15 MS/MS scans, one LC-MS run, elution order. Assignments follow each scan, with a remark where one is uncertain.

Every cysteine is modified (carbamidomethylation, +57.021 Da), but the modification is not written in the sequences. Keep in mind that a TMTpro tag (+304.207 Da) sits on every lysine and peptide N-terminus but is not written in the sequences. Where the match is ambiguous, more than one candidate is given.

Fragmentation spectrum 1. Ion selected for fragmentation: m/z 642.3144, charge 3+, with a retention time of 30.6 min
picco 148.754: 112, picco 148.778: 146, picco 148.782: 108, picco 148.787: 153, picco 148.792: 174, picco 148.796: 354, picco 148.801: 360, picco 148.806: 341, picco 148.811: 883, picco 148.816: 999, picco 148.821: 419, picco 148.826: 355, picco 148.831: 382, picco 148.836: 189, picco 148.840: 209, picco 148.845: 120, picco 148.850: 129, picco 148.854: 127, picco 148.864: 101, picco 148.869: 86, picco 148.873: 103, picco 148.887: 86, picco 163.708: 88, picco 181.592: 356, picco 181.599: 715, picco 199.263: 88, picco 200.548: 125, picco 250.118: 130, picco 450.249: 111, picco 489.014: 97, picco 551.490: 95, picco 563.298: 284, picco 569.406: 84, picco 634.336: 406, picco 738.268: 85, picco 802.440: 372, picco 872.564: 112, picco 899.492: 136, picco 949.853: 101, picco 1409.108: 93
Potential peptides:
- EEAPQS(+79.97)PPASSATLR (0.90)
Intensity explained: 14%
Species: Mus musculus
Measured neutral mass: 1923.921 Da
Labelled peaks:
y8	802.440
y9	899.492
y9²⁺	450.249
b2	563.298
b3	634.336

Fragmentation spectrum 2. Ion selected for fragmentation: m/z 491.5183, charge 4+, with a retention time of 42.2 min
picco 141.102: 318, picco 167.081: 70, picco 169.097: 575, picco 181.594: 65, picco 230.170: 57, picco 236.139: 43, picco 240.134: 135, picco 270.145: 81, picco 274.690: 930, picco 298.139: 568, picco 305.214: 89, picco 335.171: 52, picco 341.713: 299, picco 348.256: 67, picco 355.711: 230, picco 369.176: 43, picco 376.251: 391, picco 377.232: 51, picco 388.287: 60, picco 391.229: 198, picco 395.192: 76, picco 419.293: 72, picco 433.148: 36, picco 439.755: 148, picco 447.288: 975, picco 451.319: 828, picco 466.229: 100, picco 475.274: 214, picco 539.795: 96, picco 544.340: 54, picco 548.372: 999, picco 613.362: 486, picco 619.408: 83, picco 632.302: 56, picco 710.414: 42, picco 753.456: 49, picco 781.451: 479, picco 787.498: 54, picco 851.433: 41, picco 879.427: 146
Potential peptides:
- AAPS(+79.97)PAPAEPAAPK (0.99)
Intensity explained: 81%
Species: Mus musculus
Measured neutral mass: 1962.044 Da
Labelled peaks:
y1	451.319
y2	548.372
y2²⁺	274.690
y3	619.408
y5	787.498
b1	376.251
b2	447.288
b3	544.340
b6	879.427
b4-H3PO4	613.362
b5-H3PO4	710.414
b6-H3PO4	781.451
a1	348.256
a2	419.293
a6	851.433
int(AP-CO)	141.102
int(AP)	169.097
int(APA)	240.134
int(PAE)	298.139
int(APAE)	369.176
int(PAEP)	395.192
int(APS(+79.97)P)	433.148
int(PAPAE)	466.229
cleaved tag	305.214

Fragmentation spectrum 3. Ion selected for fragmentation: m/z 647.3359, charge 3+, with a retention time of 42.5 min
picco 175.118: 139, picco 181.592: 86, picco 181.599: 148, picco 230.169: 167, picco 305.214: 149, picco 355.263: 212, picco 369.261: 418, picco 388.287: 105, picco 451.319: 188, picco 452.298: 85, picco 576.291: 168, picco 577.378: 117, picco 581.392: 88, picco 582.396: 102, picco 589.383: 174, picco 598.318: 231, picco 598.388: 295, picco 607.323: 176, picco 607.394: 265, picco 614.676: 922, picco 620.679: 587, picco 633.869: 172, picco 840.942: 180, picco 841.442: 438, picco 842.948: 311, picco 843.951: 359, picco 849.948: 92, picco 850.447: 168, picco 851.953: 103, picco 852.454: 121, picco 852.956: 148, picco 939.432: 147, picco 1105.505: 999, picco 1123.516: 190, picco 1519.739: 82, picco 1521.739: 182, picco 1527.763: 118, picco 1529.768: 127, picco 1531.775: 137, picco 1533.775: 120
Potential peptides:
- KPS(+79.97)YAEICQR (0.90)
Intensity explained: 35%
Species: Mus musculus
Measured neutral mass: 1938.986 Da
Labelled peaks:
y1	175.118
y4	576.291
y7	939.432
b1²⁺	369.261
y9-H3PO4	1105.505
b3-H3PO4²⁺	452.298
b6-H3PO4²⁺	633.869
precursor-H3PO4³⁺	614.676
cleaved tag	305.214

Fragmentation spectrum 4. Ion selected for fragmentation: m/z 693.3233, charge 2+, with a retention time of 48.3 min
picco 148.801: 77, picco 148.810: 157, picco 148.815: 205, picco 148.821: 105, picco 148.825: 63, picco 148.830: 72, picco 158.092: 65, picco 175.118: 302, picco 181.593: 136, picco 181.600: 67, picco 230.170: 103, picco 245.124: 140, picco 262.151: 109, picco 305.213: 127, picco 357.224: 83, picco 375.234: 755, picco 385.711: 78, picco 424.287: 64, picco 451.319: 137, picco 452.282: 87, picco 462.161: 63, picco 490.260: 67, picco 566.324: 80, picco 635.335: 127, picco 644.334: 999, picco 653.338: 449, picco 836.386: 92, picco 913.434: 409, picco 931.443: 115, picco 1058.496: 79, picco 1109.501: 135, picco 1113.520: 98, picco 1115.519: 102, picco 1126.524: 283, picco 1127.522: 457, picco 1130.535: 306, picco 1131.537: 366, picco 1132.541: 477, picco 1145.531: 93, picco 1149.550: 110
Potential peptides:
- FNS(+79.97)YDISR (0.99)
Intensity explained: 43%
Species: Mus musculus
Measured neutral mass: 1384.632 Da
Labelled peaks:
y1	175.118
y2	262.151
y3	375.234
y4	490.260
b1	452.282
b2	566.324
y1-NH3	158.092
y2-NH3	245.124
y3-H2O	357.224
y7-H3PO4	836.386
b5-H3PO4	913.434
a1	424.287
precursor-H3PO4²⁺	644.334
cleaved tag	305.213

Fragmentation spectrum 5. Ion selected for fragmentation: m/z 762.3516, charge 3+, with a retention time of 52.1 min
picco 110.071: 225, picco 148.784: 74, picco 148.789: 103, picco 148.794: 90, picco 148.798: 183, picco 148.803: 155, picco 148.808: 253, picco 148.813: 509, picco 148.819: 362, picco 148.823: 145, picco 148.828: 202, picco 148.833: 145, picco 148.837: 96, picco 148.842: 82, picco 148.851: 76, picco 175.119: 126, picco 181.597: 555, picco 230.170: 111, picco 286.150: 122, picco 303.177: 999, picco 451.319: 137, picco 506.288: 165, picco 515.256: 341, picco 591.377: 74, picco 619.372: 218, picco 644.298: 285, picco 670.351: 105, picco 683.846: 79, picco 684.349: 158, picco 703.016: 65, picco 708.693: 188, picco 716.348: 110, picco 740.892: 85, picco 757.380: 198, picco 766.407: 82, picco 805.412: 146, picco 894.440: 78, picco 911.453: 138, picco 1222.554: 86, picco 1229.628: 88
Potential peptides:
- NSLM(+15.99)S(+79.97)LSEEHLEPDQR (0.60)
- NSLM(+15.99)SLS(+79.97)EEHLEPDQR (0.35)
The doubt is over which residue is modified.
Species: Mus musculus
Measured neutral mass: 2284.033 Da
Labelled peaks under the best match:
y1	175.119
y2	303.177
y4	515.256
y5	644.298
y6	757.380
y7	894.440
b2	506.288
b3	619.372
b4	766.407
y2-NH3	286.150
a3	591.377
imm(H)	110.071

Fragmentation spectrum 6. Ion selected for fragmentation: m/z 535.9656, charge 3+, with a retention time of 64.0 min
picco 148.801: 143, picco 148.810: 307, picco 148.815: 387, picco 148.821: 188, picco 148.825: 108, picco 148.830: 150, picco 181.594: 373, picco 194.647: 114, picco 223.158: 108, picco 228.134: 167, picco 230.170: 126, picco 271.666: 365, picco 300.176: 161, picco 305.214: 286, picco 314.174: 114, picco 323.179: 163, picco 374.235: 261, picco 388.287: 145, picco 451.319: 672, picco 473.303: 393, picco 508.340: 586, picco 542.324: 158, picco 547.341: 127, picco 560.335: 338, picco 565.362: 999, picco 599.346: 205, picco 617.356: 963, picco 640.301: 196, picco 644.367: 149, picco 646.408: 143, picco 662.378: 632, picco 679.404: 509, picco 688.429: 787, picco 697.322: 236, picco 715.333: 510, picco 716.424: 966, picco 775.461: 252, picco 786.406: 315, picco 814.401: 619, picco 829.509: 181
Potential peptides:
- S(+79.97)VSGVLNGGK (0.99)
Intensity explained: 65%
Species: Mus musculus
Measured neutral mass: 1604.875 Da
Labelled peaks:
y1	451.319
y2	508.340
y3	565.362
y4	679.404
b4	715.333
b5	814.401
y4-NH3	662.378
y5-NH3	775.461
b2-H3PO4	473.303
b3-H3PO4	560.335
b3-H2O	640.301
b4-H3PO4	617.356
b4-H2O	697.322
b5-H3PO4	716.424
b6-H3PO4	829.509
a5	786.406
int(LN)	228.134
cleaved tag	305.214

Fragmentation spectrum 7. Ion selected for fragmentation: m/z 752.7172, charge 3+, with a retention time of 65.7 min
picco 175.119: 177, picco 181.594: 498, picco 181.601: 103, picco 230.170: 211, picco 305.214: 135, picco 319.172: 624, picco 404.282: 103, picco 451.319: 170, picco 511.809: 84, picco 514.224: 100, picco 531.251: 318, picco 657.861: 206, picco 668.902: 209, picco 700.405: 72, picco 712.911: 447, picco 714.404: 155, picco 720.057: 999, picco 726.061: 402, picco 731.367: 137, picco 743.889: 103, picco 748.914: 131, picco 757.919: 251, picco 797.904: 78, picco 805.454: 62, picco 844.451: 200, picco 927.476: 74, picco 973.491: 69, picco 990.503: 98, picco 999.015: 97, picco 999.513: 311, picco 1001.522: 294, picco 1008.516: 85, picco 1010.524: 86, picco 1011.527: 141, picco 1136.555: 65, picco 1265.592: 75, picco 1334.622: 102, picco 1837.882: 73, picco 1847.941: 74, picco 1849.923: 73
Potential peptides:
- SKS(+79.97)EYELSIPDSGR (0.60)
- S(+79.97)KSEYELSIPDSGR (0.35)
The doubt is over which residue is modified.
Species: Mus musculus
Measured neutral mass: 2255.130 Da
Labelled peaks under the best match:
y1	175.119
y3	319.172
y5	531.251
y7	731.367
y8	844.451
y9	973.491
y10	1136.555
y11	1265.592
y5-NH3	514.224
y12-H3PO4	1334.622
b4-H3PO4²⁺	511.809
b6-H3PO4²⁺	657.861
b7-H3PO4²⁺	714.404
b8-H3PO4²⁺	757.919
b8-H2O²⁺	797.904
precursor-H3PO4³⁺	720.057
cleaved tag	305.214

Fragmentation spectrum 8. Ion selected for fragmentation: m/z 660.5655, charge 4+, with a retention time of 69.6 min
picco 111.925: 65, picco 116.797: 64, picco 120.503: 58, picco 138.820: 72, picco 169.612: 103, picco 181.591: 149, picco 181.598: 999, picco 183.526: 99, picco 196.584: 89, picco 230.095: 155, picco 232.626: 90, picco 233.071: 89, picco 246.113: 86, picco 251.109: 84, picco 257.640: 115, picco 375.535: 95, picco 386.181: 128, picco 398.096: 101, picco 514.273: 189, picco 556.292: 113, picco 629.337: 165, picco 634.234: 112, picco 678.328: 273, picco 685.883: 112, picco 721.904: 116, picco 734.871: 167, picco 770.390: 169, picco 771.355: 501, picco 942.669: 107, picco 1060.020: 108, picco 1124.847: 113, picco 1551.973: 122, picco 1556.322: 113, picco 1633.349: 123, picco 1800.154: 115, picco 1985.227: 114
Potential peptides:
- IRES(+79.97)IQEDLAEEAPCPQGGR (0.90)
Intensity explained: 35%
Species: Mus musculus
Measured neutral mass: 2638.233 Da
Labelled peaks:
y5	514.273
y5²⁺	257.640
y7	771.355
y7²⁺	386.181
b6²⁺	556.292
b8²⁺	678.328
b9²⁺	734.871
b10²⁺	770.390
b8-H3PO4²⁺	629.337
b9-H3PO4²⁺	685.883

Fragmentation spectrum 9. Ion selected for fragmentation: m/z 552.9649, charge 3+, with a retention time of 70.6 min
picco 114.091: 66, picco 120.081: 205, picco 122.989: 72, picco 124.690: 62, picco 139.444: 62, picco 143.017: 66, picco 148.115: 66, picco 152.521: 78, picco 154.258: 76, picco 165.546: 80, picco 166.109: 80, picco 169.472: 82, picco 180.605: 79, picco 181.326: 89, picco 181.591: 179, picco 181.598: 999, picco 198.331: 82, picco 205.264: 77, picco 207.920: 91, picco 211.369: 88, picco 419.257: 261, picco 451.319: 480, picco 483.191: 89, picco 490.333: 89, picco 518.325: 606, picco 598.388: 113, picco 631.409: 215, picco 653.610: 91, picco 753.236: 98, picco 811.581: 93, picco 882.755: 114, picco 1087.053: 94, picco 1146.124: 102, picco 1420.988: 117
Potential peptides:
- NVISS(+79.97)SSFK (0.30)
- NVISSS(+79.97)SFK (0.25)
- NVIS(+79.97)SSSFK (0.25)
- NVISSSS(+79.97)FK (0.20)
The doubt is over which residue is modified.
Species: Mus musculus
Measured neutral mass: 1655.873 Da
Labelled peaks under the best match:
y1	451.319
y2	598.388
b1	419.257
b2	518.325
b3	631.409
a2	490.333
imm(F)	120.081

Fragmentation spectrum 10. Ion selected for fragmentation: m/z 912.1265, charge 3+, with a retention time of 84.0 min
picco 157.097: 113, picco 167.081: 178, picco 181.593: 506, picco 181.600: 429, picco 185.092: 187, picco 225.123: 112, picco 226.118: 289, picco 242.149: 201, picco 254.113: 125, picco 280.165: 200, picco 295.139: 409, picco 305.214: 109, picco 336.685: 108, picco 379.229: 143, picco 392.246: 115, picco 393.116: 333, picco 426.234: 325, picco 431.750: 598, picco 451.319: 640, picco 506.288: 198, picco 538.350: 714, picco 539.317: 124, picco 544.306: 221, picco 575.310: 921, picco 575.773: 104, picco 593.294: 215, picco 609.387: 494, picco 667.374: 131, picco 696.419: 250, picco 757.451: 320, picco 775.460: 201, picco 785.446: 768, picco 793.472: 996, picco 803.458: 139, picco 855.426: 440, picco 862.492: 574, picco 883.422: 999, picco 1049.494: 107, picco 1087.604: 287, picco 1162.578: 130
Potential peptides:
- SNS(+79.97)PLPSIQLQPQS(+79.97)PSASK (0.99)
Intensity explained: 81%
Species: Mus musculus
Measured neutral mass: 2733.358 Da
Labelled peaks:
y1	451.319
y2	538.350
y3	609.387
y4	696.419
y5	793.472
y8²⁺	593.294
b1	392.246
b2	506.288
b5	883.422
y5-H2O	775.460
y6-H3PO4	862.492
y6-H3PO4²⁺	431.750
y8-H3PO4	1087.604
y8-H3PO4²⁺	544.306
b3-H3PO4	575.310
b5-H3PO4	785.446
b7-H2O	1049.494
b8-H2O	1162.578
a5	855.426
int(PS-CO)	157.097
int(PS-H2O)	167.081
int(PS)	185.092
int(QP)	226.118
int(IQ)	242.149
int(PQS(+79.97))	393.116
int(PSIQ)	426.234
int(PSIQL)	539.317
int(PSIQLQ)	667.374
cleaved tag	305.214

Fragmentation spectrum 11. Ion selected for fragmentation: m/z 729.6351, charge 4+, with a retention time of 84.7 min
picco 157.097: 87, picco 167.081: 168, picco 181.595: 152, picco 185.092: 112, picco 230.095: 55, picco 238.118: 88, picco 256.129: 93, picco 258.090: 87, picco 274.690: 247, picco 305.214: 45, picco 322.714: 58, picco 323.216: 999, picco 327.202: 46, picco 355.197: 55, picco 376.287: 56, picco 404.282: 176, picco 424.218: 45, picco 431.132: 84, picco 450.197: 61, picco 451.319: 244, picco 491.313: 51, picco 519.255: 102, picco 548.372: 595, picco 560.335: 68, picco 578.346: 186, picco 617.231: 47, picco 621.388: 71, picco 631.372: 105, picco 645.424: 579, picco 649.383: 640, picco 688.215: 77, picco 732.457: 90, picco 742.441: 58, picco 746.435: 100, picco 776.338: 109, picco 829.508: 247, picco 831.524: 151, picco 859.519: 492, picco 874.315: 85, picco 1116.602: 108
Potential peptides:
- VSSAPIPCPS(+79.97)PSPAPSAVPSPPK (0.45)
- VSSAPIPCPSPS(+79.97)PAPSAVPSPPK (0.40)
- VSSAPIPCPSPSPAPS(+79.97)AVPSPPK (0.10)
The doubt is over which residue is modified.
Species: Mus musculus
Measured neutral mass: 2914.511 Da
Labelled peaks under the best match:
y1	451.319
y2	548.372
y2²⁺	274.690
y3	645.424
y3²⁺	323.216
y4	732.457
y5	829.508
b1	404.282
b2	491.313
b3	578.346
b4	649.383
b5	746.435
b6	859.519
b8	1116.602
b3-H2O	560.335
b4-H2O	631.372
a1	376.287
a4	621.388
a6	831.524
int(PS-CO)	157.097
int(PS-H2O)	167.081
int(PS)	185.092
int(PC-CO)	230.095
int(SAP-H2O)	238.118
int(SAP)	256.129
int(PC)	258.090
int(PSAV)	355.197
int(PAPSA)	424.218
int(PS(+79.97)PSPA)	617.231
cleaved tag	305.214

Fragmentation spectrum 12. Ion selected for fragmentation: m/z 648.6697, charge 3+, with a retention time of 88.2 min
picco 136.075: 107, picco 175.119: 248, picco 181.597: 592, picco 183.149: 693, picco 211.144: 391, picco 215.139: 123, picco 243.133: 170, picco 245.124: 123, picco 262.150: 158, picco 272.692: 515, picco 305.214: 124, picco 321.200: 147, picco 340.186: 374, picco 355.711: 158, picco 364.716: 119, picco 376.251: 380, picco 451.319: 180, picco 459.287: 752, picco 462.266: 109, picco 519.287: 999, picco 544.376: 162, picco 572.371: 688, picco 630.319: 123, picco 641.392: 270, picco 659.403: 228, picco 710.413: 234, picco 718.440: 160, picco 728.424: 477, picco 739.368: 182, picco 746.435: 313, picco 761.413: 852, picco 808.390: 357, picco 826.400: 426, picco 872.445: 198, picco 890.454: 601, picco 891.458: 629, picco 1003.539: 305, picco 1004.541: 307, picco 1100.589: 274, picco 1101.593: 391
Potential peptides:
- AT(+79.97)ISSPLELEGTVSR (0.98)
Intensity explained: 72%
Species: Mus musculus
Measured neutral mass: 1942.987 Da
Labelled peaks:
y1	175.119
y2	262.150
y4	462.266
y5	519.287
y7	761.413
y8	890.454
y9	1003.539
y10	1100.589
b1	376.251
y2-NH3	245.124
y6-H2O	630.319
y8-H2O	872.445
b2-H3PO4	459.287
b3-H3PO4	572.371
b4-H3PO4	659.403
b4-H2O	739.368
b5-H3PO4	746.435
b5-H2O	826.400
int(PL-CO)	183.149
int(PL)	211.144
int(LE-CO)	215.139
int(LE)	243.133
int(PLE)	340.186
cleaved tag	305.214
y8 isotope	891.458
y9 isotope	1004.541

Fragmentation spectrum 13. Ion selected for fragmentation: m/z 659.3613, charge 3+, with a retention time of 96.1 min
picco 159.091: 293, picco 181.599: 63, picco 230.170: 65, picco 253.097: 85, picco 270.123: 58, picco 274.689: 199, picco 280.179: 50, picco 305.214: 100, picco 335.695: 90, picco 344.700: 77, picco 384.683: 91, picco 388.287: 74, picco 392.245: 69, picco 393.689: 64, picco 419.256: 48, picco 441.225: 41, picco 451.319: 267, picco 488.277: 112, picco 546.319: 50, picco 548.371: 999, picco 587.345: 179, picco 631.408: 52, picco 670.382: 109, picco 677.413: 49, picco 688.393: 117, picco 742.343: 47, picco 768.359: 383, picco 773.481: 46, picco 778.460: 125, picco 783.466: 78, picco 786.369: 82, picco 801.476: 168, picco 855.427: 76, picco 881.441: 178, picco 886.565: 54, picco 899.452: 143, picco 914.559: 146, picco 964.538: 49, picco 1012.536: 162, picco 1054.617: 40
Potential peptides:
- NS(+79.97)VTLIWTEPK (0.99)
Intensity explained: 73%
Species: Mus musculus
Measured neutral mass: 1975.062 Da
Labelled peaks:
y1	451.319
y2	548.371
y2²⁺	274.689
y3	677.413
y4	778.460
y5	964.538
b1	419.256
b4	786.369
b5	899.452
b6	1012.536
b2-H3PO4	488.277
b3-H3PO4	587.345
b4-H3PO4	688.393
b4-H2O	768.359
b5-H3PO4	801.476
b5-H2O	881.441
b6-H3PO4	914.559
imm(W)	159.091
cleaved tag	305.214

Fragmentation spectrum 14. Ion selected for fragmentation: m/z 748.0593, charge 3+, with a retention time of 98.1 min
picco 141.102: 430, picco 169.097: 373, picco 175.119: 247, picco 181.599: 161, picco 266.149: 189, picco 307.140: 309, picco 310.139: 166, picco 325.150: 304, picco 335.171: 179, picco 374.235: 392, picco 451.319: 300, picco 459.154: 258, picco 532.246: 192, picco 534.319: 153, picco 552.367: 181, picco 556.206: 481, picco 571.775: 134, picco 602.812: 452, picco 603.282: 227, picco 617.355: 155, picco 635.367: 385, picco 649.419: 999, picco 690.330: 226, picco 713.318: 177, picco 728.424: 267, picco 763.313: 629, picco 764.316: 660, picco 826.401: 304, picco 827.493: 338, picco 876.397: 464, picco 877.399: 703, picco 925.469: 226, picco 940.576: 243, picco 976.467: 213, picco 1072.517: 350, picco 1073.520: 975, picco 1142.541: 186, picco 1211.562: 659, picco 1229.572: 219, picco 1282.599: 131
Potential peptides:
- S(+79.97)PSGLVLPPDMDPTK (0.90)
- SPS(+79.97)GLVLPPDMDPTK (0.05)
The doubt is over which residue is modified.
Intensity explained: 32%
Species: Mus musculus
Measured neutral mass: 2241.156 Da
Labelled peaks under the best match:
y1	451.319
y2	552.367
y3	649.419
y8²⁺	602.812
b4	713.318
b5	826.401
b6	925.469
b5-H3PO4	728.424
b6-H3PO4	827.493
b7-H3PO4	940.576
int(PPD)	310.139
int(PDMD)	459.154
int(PPDMD)	556.206

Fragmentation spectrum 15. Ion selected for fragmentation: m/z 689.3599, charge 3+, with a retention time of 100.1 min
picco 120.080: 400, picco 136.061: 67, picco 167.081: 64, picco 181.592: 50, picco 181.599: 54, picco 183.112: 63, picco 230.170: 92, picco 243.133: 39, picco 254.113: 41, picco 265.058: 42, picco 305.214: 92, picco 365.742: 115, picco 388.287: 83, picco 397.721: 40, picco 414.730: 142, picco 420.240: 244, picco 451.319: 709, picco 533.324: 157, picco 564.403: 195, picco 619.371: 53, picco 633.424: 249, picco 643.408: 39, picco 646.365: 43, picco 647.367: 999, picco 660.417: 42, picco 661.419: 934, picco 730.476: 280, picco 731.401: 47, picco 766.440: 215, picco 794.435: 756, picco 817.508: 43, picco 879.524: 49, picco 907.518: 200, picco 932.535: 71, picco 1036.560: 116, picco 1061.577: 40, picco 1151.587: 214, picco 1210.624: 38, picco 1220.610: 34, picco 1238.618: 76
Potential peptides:
- DLNFLEDSPS(+79.97)LK (0.99)
Intensity explained: 78%
Species: Mus musculus
Measured neutral mass: 2065.058 Da
Labelled peaks:
y1	451.319
y2	564.403
y3	731.401
y4²⁺	414.730
b1	420.240
b2	533.324
b3	647.367
b4	794.435
b5	907.518
b6	1036.560
b7	1151.587
b8	1238.618
y3-H3PO4	633.424
y4-H3PO4	730.476
y4-H3PO4²⁺	365.742
y5-H3PO4	817.508
y6-H3PO4	932.535
y7-H3PO4	1061.577
b8-H2O	1220.610
a3	619.371
a4	766.440
a5	879.524
a8	1210.624
int(LE)	243.133
int(PS(+79.97))	265.058
imm(F)	120.080
cleaved tag	305.214

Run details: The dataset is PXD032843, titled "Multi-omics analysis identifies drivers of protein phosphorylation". Sample source (organism): Mus musculus. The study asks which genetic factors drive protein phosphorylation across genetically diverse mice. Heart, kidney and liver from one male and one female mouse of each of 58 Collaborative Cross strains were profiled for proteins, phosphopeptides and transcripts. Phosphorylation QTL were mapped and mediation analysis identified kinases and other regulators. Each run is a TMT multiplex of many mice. Sample details: strain: Collaborative Cross strains (mixed in multiplex); material: heart; treatment: fasted 6 hours; extract: Fe-NTA phosphopeptide enrichment; multiplexed samples: male and female mice of 58 Collaborative Cross strains plus pooled reference. Digestion of the proteins employed trypsin. The peptide ions were fragmented by HCD.